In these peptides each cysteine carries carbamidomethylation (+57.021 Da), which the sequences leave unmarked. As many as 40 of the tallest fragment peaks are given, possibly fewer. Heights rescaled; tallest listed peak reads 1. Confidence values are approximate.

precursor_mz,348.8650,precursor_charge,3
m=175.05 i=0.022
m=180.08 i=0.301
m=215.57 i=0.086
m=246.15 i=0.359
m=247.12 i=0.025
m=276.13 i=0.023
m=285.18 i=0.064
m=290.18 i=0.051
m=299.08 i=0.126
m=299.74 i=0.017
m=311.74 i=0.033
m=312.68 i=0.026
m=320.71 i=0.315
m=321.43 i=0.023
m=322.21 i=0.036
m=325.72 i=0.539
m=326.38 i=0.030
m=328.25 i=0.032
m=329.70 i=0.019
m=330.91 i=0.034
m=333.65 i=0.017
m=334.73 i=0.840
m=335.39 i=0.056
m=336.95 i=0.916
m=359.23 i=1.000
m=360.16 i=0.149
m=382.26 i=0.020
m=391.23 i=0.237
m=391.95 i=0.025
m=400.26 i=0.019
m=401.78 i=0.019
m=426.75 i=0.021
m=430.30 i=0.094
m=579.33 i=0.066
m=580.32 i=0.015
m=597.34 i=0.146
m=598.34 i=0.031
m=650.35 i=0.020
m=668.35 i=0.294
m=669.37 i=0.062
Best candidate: ELRDTALAR (95%)
Mods: none | Theoretical neutral mass: 1043.5724 Da | Precursor error: +0.8 ppm | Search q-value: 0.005 | Protein: PDZ domain-containing protein 8 (Pdzd8, B9EJ80)
Peak labels:
175.05  y_1
180.08  y_3 2+
215.57  y_4 2+
246.15  y_2
299.08  b_5-H2O 2+
334.73  b_6-H2O 2+
359.23  y_3
360.16  y_3 M+1
391.23  b_7-H2O 2+
430.30  y_4
597.34  b_5-H2O
598.34  b_5-H2O M+1
668.35  b_6-H2O
669.37  b_6-H2O M+1

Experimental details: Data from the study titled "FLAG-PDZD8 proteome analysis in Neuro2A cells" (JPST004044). The specimen is from Mus musculus. Experimental condition: strain: Neuro2A; material: cells; extract: FLAG immunoprecipitate. Enzyme: trypsin. Instrument used: LTQ Orbitrap. Fragments were measured at unit resolution, so match them within 0.5 m/z.